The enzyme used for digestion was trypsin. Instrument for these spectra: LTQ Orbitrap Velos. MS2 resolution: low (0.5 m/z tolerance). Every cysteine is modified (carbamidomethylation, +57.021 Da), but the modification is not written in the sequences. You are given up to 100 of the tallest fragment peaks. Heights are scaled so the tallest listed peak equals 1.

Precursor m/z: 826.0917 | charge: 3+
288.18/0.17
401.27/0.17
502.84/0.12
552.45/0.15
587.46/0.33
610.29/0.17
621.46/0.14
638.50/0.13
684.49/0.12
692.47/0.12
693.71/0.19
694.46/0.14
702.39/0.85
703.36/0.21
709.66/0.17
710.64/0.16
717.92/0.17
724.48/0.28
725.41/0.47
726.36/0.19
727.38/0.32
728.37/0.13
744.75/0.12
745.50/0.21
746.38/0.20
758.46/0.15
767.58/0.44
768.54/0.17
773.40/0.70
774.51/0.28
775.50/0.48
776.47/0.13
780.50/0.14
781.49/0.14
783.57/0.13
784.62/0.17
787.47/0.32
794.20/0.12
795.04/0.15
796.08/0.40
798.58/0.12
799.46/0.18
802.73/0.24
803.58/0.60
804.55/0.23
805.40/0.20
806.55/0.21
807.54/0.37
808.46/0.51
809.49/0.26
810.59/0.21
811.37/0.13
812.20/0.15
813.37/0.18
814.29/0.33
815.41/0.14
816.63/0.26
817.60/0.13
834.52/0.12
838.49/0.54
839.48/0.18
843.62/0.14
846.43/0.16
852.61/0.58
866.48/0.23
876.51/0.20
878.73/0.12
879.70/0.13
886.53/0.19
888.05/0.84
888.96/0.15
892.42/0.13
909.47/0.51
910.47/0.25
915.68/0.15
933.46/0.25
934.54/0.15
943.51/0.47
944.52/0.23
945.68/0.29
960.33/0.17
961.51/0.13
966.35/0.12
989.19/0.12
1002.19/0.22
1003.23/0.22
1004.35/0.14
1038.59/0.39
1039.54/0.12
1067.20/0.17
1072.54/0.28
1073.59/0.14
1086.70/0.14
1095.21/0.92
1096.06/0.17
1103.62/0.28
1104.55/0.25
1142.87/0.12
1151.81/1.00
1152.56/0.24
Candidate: HNALNAAAAVAVATEEGIADDAILR
ID confidence: very high, 99%
Theoretical neutral mass: 2475.2718 Da
Share of listed intensity explained: 42%
Bonds covered: 15 of 24
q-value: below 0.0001
Measured neutral mass: 2475.253 Da
Stretches of unproven order: H1-A9, A13-T14
Fragment annotation:
* 1151.81 = b24^2
* 1095.21 = b23^2
* 702.39 = y6
* 888.05 = b19^2
* 773.40 = y7
* 852.61 = b18^2
* 943.51 = y9
* 767.58 = b16^2
* 796.08 = b17^2
* 1038.59 = b22^2
* 587.46 = y5
* 945.68 = b20^2
* 774.51 = y7 iso1
* 1103.62 = b12
* 1072.54 = y10
* 933.46 = b10
* 1104.55 = b12 iso1
* 944.52 = y9 iso1
* 1003.23 = b21^2
* 703.36 = y6 iso1
* 886.53 = y8
* 288.18 = y2
* 401.27 = y3
* 934.54 = b10 iso1
* 552.45 = b12^2
* 1073.59 = y10 iso1
* 638.50 = b14^2
* 502.84 = b11^2
* 834.52 = b9